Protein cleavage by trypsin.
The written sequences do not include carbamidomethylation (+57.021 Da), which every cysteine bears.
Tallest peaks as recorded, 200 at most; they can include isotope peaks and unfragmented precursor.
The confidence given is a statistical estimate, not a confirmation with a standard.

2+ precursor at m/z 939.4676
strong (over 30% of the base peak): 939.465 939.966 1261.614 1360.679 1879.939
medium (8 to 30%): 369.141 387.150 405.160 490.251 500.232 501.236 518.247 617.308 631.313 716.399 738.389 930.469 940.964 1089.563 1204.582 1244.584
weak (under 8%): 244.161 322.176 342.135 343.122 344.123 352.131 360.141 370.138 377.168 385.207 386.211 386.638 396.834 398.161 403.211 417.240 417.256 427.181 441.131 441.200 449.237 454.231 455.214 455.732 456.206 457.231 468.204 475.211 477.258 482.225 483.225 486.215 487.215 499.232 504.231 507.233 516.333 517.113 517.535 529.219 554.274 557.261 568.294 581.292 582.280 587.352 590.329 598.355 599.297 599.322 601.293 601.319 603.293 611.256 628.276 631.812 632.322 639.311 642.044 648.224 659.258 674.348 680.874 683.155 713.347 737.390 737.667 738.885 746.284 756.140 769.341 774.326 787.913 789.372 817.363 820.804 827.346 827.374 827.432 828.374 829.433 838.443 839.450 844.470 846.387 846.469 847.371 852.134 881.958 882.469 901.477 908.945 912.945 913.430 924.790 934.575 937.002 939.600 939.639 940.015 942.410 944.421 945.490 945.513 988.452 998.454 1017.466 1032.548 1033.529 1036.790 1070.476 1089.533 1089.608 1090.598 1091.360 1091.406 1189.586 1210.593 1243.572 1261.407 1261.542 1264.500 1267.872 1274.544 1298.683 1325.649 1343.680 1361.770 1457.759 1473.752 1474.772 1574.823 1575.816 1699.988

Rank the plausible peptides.
DSTTIVGDGSTQEAVNKR (confidence 99%)

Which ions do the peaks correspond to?
417.256 y3; 516.333 y4; 587.352 y5; 716.399 y6; 844.470 y7; 945.513 y8; 1032.548 y9; 1089.563 y10; 1204.582 y11; 1261.614 y12; 631.313 y12++; 1360.679 y13; 1473.752 y14; 737.390 y14++; 1574.823 y15; 787.913 y15++; 838.443 y16++; 881.958 y17++; 405.160 b4; 518.247 b5; 617.308 b6; 674.348 b7; 789.372 b8; 846.387 b9; 827.432 y7-NH3; 1244.584 y12-NH3; 1343.680 y13-NH3; 829.433 y16-H2O++; 387.150 b4-H2O; 500.232 b5-H2O; 599.297 b6-H2O; 828.374 b9-H2O; 1274.544 b13-NH3; 377.168 a4; 490.251 a5; 930.469 precursor-H2O++; 939.465 precursor++; 385.207 int(IVGD); 631.812 y12++ isotope; 939.966 precursor++ isotope; 1575.816 y15 isotope